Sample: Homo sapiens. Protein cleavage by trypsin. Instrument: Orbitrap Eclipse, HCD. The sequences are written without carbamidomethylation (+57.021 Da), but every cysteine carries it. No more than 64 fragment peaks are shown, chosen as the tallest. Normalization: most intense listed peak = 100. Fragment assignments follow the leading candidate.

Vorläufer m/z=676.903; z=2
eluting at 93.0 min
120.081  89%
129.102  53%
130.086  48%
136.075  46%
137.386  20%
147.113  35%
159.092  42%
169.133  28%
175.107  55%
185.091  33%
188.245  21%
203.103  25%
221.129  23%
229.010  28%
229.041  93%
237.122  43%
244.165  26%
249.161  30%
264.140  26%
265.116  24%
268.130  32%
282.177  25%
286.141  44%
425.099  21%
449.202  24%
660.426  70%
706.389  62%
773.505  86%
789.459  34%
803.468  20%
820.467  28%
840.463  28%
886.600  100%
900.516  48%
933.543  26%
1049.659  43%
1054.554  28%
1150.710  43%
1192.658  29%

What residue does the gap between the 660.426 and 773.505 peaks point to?
The match is leucine or isoleucine (L/I): gap 113.079, residue mass 113.084.

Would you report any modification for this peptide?
The answer is no.

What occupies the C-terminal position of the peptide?
Lysine, i.e. K.

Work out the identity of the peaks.
147.113 is y1+ +K, 660.426 is y6+, 773.505 is y7+ +I, 886.600 is y8+ +L, 1049.659 is y9+ +Y, 1150.710 is y10+ +T, 203.103 is b2+ +TT, 129.102 is y1-H2O+, 130.086 is y1-NH3+, 185.091 is b2-H2O+, 286.141 is b3-H2O+, 449.202 is b4-H2O+, 175.107 is a2+, 136.075 is imm. Y

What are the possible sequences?
TTTYLISLTLVK
Estimated probability: 0.99